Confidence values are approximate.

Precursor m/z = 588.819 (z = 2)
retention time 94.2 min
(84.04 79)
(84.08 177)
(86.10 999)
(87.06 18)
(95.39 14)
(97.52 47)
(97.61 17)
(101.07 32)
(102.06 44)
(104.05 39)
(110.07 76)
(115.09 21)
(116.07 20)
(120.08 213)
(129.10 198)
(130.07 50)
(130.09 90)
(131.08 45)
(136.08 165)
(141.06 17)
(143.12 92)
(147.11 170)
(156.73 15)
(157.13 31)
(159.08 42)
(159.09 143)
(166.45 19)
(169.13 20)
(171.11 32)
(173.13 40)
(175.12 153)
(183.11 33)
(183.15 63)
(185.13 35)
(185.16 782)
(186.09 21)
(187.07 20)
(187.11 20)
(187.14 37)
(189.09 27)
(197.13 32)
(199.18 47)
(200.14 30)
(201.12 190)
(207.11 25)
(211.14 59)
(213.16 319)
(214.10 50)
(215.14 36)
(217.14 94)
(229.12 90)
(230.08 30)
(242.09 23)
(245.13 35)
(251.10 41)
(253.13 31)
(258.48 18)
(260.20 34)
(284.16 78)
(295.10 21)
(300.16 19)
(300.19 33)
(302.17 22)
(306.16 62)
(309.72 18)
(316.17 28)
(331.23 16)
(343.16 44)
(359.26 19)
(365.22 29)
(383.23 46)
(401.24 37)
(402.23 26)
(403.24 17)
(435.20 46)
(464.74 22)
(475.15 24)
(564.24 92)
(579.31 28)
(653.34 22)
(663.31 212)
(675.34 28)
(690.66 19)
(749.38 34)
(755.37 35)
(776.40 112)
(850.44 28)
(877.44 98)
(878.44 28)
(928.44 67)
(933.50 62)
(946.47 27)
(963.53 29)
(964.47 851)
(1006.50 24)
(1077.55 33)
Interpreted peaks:
84.04	imm(E-18)
86.10	imm(L/I)
102.06	imm(E)
104.05	imm(M)
173.13	internal IS-28
175.12	y1
183.11	internal IS-18
185.16	a2
187.14	internal TL-28
189.09	internal ST
197.13	internal TL-18
201.12	internal IS
213.16	b2
215.14	internal TL
229.12	internal VE
300.19	b3
306.16	y2
383.23	b4-18
401.24	b4
435.20	y3
564.24	y4
663.31	y5
776.40	y6
877.44	y7
946.47	y8-18
964.47	y8
1077.55	y9
ID: VISTLVEEMR (near certain, 99%)
Molecular formula: C50H89N13O17S
Monoisotopic mass: 1175.6220 Da
Intensity explained: 59%
Cleavages seen: 9 of 9

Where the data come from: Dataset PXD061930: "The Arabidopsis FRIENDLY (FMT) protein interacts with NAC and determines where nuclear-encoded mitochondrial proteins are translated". The material is from Arabidopsis thaliana. Seedlings grown 8 days in liquid medium, labelled 6 h with 100 µM biotin (optionally 1 h cycloheximide pre-treatment); streptavidin purification of biotinylated proteins, on-bead trypsin digestion; EASY-nLC 1000 with Q Exactive Plus. Sample conditions: material: seedlings; time: 8 days growth, 6 h biotin labelling; medium: liquid medium; extract: streptavidin-purified biotinylated proteins, on-bead trypsin digest. Enzyme: trypsin. Instrument of acquisition: Q Exactive Plus.